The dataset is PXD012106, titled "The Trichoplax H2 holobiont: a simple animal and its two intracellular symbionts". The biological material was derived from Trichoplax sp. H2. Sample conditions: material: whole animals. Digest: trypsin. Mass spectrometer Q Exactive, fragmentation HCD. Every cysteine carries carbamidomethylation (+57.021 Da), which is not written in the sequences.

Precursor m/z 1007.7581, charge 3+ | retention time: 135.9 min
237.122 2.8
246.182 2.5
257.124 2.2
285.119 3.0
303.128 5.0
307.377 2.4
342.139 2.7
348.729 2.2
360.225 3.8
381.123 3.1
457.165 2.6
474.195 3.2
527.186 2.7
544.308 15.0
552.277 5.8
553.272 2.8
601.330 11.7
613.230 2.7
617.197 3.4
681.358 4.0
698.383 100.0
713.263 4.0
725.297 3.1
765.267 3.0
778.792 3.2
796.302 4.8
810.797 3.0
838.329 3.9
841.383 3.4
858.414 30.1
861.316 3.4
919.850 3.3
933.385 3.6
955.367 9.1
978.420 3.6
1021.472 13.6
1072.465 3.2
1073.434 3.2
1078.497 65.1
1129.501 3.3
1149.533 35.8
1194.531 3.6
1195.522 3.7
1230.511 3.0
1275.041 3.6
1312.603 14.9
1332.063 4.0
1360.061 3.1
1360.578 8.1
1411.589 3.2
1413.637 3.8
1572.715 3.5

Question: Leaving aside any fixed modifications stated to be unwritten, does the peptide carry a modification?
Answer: No reportable modification.

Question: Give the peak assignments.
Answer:
y2 +VK: 246.182
y3 +N: 360.225
y5 +PS: 544.308
y6 +G: 601.330
y7 +P: 698.383
y8 +C: 858.414
y9 +Y: 1021.472
y10 +G: 1078.497
y11 +A: 1149.533
y12 +Y: 1312.603
y13 +T: 1413.637
y18(2+): 978.420
y20(2+) +TS: 1072.465
y22(2+) +ML: 1194.531
y25(2+) +GNC: 1360.061
b3 +SNT: 303.128
b5 +GN: 474.195
b7 +CM: 765.267
y7-NH3: 681.358
y8-NH3: 841.383
b3-H2O: 285.119
b4-H2O: 342.139
b5-NH3: 457.165
b6-NH3: 617.197
b8-NH3: 861.316
b15-NH3(2+): 796.302
b20-H2O(2+): 1073.434
internal GYC: 381.123
internal PGPSNV: 552.277

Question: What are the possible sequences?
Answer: SNTGNCMLTSHCSGTTYAGYCPGPSNVK (99%)

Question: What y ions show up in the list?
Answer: y2, y3, y5, y6, y7, y8, y9, y10, y11, y12, y13, y18, y20, y22 and y25.

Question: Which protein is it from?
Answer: Peptidase M15C domain-containing protein (TRIADDRAFT_64380, B3SC14, Trichoplax adhaerens), residues 62 to 89.

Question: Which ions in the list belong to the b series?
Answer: b3, b5 and b7.

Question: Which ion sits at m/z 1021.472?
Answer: m/z 1021.472, ion y9, the last 9 residues (YCPGPSNVK), charge 1+.